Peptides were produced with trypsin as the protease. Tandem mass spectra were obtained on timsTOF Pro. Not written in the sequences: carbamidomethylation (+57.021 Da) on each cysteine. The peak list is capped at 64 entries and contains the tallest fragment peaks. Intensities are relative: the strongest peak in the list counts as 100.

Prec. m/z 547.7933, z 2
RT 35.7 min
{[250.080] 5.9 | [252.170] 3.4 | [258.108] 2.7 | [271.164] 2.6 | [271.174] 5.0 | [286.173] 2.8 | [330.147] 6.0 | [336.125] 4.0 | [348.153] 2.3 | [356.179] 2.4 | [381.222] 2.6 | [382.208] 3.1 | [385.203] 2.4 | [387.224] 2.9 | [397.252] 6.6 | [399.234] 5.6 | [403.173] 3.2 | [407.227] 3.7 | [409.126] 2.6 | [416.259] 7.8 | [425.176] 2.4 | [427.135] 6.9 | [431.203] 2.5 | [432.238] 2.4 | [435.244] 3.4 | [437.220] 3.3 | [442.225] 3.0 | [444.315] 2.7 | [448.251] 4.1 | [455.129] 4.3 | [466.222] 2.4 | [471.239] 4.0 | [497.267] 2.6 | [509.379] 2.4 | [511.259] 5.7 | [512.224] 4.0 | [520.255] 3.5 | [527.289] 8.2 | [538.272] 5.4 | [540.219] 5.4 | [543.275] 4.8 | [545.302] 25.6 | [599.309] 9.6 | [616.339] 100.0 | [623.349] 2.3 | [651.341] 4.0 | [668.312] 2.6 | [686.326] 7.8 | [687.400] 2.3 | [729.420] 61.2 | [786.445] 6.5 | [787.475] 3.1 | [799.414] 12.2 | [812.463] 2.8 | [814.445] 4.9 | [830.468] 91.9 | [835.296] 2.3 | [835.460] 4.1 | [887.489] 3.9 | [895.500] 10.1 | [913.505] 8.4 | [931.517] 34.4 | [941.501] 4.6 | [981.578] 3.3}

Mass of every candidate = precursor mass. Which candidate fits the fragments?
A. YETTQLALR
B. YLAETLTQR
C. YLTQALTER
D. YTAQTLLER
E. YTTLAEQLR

Answer: E

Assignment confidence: firm, 99%
Annotation: y5+ at 616.339 | y7+ at 830.468 | y6+ at 729.420 | y8+ at 931.517 | y4+ at 545.302 | y5-NH3+ at 599.309 | y8-H2O+ at 913.505 | y4-H2O+ at 527.289 | y3+ at 416.259 | y3-NH3+ at 399.234 | y2-NH3+ at 271.174 | y7-NH3++ at 407.227 | int. LAEQ at 442.225 | int. TTLA at 387.224 | int. TLA at 286.173 | y7-H2O+ at 812.463 | int. EQ at 258.108 | b3-H2O+ at 348.153